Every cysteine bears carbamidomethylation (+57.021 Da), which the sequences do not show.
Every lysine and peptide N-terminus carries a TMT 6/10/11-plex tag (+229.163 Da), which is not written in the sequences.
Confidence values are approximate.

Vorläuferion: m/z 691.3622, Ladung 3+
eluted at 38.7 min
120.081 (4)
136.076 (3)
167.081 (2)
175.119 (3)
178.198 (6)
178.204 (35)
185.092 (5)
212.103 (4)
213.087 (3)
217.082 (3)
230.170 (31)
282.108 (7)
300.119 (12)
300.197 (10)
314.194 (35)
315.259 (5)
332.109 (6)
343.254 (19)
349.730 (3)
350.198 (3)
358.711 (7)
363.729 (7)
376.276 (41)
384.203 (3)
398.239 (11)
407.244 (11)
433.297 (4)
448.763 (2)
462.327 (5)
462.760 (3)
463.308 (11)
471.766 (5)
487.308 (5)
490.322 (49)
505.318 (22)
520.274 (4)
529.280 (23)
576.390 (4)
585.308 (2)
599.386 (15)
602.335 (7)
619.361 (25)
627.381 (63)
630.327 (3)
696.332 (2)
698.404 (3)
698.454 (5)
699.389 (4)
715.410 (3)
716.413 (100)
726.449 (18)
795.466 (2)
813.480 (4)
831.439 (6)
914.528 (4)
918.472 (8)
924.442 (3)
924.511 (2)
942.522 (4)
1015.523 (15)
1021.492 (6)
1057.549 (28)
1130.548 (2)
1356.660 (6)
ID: LFHVSEDPSDPNEK
Match confidence: high, 99%
Modifications: only the fixed ones; Precursor error: +1.0 ppm; From protein: Glycogen debranching enzyme (Agl, F8VPN4); Protein positions: 1338-1351; Taxon: Mus musculus; Observed mass: 2071.065 Da
Peak labels:
immonium F	120.08
internal PS-18	167.08
internal PS	185.09
internal PN	212.10
internal DP	213.09
internal SE	217.08
cleaved tag	230.17
internal DPS-18	282.11
internal DPS	300.12
b3^2	314.19
a1	315.26
internal SED	332.11
b1	343.25
y4-17^2	350.20
y4^2	358.71
b4^2	363.73
y1	376.28
internal FHV	384.20
b5-18^2	398.24
b5^2	407.24
a2	462.33
b6-18^2	462.76
b6^2	471.77
y2-18	487.31
b2	490.32
y2	505.32
b7-18^2	520.27
b7^2	529.28
a3	599.39
y3-17	602.34
y3	619.36
b3	627.38
y4-18	698.40
a4	698.45
y4-17	699.39
y4	716.41
b4	726.45
b5-18	795.47
b5	813.48
y5	831.44
a6	914.53
y6	918.47
b6-18	924.51
b6	942.52
y7	1015.52
b7	1057.55
y8	1130.55
b10	1356.66

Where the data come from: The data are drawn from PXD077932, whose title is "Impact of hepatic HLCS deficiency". Organism: Mus musculus. Conditions of this sample: run type: fraction series; material: liver; genotype: Hlcs floxed; time: 24 h fasted; tmt mix: eGFP-injected control and iCre-injected Hlcs liver knockout; fraction: 2. The peptides come from proteins digested with trypsin. Instrument and fragmentation method: Orbitrap Fusion Lumos, HCD.